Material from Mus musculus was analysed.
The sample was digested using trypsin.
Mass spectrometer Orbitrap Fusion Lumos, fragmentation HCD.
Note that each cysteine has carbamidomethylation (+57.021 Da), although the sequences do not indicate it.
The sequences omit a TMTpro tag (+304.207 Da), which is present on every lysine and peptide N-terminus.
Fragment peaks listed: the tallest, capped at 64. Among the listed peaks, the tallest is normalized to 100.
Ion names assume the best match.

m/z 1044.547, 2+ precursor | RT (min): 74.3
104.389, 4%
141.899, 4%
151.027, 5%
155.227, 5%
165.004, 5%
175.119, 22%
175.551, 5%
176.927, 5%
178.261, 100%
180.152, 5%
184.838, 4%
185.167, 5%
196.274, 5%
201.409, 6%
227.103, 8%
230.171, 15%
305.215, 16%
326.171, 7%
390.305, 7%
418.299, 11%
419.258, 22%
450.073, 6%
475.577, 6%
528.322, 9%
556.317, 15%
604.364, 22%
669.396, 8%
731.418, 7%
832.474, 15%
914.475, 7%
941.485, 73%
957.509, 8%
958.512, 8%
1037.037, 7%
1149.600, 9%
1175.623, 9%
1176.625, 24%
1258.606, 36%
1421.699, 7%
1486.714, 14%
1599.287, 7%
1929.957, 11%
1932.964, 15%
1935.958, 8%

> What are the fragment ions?
175.119 (y1), 305.215 (tag ion), 419.258 (b1), 528.322 (a2), 556.317 (b2), 669.396 (b3), 731.418 (y6), 957.509 (y8), 958.512 (y8 M+1), 1175.623 (y10)

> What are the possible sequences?
NHIEDFAPEVAWVTR
Probability correct: 0.99